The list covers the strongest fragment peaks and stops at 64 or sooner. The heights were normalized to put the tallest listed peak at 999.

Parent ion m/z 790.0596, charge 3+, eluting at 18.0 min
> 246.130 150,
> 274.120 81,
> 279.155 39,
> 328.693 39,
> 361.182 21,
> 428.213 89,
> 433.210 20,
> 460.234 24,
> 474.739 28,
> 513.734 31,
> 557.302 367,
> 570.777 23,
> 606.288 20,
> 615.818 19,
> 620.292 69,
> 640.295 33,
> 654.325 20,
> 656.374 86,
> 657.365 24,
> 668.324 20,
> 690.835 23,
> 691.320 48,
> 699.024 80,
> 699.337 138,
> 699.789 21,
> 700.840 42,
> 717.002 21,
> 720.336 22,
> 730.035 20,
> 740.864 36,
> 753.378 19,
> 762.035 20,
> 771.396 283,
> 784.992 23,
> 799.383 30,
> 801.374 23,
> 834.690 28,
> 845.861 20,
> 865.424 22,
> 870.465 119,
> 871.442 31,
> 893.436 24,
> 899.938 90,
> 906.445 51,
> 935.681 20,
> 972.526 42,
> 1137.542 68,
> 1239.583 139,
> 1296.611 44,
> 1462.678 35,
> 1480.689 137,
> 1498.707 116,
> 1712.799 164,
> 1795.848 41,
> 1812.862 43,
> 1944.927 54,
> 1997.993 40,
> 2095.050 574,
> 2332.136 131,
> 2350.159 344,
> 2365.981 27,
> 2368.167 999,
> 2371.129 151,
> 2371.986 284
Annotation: 246.13 [a2], 274.12 [b2], 279.16 [y5^2], 328.69 [y6^2], 361.18 [y3], 557.30 [y5], 615.82 [y12^2], 620.29 [b11^2], 640.30 [b12-NH3^2], 656.37 [y6], 699.02 [y20^3], 699.34 [b13^2], 753.38 [y7-H2O], 771.40 [y7], 799.38 [b15^2], 870.47 [y8], 871.44 [y16^2], 906.45 [b17^2], 1239.58 [b11], 1296.61 [b12], 1480.69 [b14-H2O], 1498.71 [b14], 1712.80 [b16], 1997.99 [y19], 2095.05 [y20], 2368.17 [precursor]
Suggested sequence: C[Carbamidomethyl]LPAQGHFNLTGTTVDVPVEGR
Confidence in the match: 0.99
Modified residues: carbamidomethylation on C1 | Bond coverage: 12 of 21 | Residues the ladder does not order: C1-L2, A4-G6, H7-L10, P18-V19, E20-R22

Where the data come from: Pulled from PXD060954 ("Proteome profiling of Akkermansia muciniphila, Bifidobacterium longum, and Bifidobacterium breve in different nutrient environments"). Species of origin: Akkermansia muciniphila ATCC BAA-835. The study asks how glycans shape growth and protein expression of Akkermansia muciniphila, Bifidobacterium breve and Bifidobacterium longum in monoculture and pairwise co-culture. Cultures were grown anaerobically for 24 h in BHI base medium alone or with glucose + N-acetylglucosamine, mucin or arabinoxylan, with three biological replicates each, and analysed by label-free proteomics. Recorded for this sample: strain: ATCC BAA-835; treatment: monoculture; medium: BHI base medium; material: cell pellet; time: 24 h. Digested with trypsin. Data were collected on timsTOF Pro.